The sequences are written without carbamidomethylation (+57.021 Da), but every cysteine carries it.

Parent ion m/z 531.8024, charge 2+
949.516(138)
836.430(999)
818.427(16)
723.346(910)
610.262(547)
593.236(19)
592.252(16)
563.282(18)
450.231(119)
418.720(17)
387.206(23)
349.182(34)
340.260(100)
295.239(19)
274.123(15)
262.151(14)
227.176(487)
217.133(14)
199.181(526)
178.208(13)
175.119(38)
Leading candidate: LLILCTSSR
Match confidence: very high, 99%
Monoisotopic mass: 1061.5903 Da; Intensity explained: 98%; Neutral mass: 1061.590 Da
Identified fragments: 836.430 is y7 | 723.346 is y6 | 610.262 is y5 | 199.181 is a2 | 227.176 is b2 | 949.516 is y8 | 450.231 is y4 | 340.260 is b3 | 175.119 is y1 | 349.182 is y3 | 387.206 is ILC internal | 593.236 is y5-NH3 | 418.720 is y7 2+ | 818.427 is y7-H2O | 592.252 is y5-H2O | 274.123 is LC internal | 262.151 is y2

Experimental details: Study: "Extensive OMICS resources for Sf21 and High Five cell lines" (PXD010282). The study covers Spodoptera frugiperda and Trichoplusia ni. The sample: strain: High Five; material: cells; extract: tryptic peptides, high pH reversed-phase prefractionated; method: MaxQuant Andromeda peak list, HCD FTMS. Peptides were produced with trypsin as the protease. The software merged each recognised isotope cluster into one peak at charge 1.